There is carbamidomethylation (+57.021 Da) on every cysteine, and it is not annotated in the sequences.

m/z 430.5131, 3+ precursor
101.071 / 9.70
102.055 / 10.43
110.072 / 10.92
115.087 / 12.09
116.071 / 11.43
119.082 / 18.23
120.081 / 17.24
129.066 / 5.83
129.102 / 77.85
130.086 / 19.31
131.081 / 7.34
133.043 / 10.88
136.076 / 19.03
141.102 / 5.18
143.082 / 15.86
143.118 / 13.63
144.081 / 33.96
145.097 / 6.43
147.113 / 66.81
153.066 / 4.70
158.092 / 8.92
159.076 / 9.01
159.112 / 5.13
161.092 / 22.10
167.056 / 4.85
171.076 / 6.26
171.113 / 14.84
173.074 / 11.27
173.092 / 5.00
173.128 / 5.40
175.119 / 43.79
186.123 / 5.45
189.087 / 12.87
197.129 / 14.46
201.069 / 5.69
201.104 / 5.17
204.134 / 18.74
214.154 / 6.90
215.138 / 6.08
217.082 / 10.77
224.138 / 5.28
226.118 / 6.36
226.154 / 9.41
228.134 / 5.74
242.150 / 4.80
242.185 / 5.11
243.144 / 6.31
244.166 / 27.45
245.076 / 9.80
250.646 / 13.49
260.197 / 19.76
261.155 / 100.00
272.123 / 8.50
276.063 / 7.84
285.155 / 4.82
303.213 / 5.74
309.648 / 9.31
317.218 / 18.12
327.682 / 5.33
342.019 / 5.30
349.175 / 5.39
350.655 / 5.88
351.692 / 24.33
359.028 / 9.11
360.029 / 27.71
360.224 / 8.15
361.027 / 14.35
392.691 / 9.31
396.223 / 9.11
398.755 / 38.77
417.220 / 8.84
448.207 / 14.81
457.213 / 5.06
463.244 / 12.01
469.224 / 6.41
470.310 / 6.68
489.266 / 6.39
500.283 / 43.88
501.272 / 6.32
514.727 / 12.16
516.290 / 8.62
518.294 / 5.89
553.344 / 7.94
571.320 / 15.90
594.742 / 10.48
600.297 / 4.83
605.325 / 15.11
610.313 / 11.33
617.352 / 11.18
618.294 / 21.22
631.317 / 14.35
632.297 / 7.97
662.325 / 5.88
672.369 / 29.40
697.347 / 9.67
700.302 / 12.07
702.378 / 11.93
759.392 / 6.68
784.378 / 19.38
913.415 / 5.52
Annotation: 175.119 y1 +R; 303.213 y2 +K; 463.244 y3 +C; 610.313 y4 +F; 697.347 y5 +S; 349.175 y5++; 784.378 y6 +S; 392.691 y6++; 913.415 y7 +E; 457.213 y7++; 514.727 y8++ +D; 594.742 y9++ +C; 158.092 y1-NH3; 448.207 y7-H2O++; 102.055 imm E; 120.081 imm F; 133.043 imm C(cam)
Call: TCDESSFCKR
Confidence: 0.90
Mods: only the fixed ones | Chemical formula: C50H80N16O20S2 | Theoretical neutral mass: 1288.5176 Da | Precursor mass error: -0.1 ppm | Matched intensity: 15% | Bonds covered: 9 of 9 | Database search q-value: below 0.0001 | Observed mass: 1288.517 Da

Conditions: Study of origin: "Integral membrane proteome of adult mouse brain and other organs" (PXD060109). The sample was obtained from Mus musculus. The digesting enzyme was trypsin.